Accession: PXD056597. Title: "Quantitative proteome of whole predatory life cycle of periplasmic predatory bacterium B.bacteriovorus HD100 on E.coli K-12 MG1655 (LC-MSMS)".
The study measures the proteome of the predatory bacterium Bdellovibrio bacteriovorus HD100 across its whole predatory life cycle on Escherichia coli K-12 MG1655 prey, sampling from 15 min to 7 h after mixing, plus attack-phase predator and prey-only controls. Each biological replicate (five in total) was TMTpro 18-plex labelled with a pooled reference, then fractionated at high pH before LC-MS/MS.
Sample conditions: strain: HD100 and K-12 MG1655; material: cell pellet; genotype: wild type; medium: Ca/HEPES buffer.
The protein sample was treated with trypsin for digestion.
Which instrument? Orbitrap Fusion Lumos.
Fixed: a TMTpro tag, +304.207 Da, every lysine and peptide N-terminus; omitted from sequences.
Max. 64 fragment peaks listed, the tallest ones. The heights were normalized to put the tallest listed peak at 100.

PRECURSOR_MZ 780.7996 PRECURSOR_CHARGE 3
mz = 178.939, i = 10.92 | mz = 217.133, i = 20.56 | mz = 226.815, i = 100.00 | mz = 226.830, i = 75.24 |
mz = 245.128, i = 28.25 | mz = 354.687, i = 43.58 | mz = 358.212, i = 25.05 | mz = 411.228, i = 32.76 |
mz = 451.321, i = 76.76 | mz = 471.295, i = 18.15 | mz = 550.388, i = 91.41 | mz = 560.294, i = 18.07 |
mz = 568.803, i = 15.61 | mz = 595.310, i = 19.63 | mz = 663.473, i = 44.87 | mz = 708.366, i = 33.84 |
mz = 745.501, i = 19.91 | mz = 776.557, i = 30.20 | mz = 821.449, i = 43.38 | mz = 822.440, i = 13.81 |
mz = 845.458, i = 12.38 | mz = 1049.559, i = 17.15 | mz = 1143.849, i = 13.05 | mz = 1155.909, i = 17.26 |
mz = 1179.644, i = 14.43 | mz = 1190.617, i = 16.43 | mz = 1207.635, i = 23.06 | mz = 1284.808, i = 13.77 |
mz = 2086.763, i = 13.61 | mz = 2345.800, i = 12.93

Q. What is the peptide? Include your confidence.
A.
1. M[+15.9949]QQILDSAPFLLIVK	very strong

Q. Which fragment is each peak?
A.
PF-CO internal	217.133
PF internal	245.128
PFL internal	358.212
y1+	451.321
PFLL internal	471.295
y2+	550.388
y3+	663.473
b3+	708.366
y4+	776.557
b4+	821.449
b6+	1049.559
b8-NH3+	1190.617
b8+	1207.635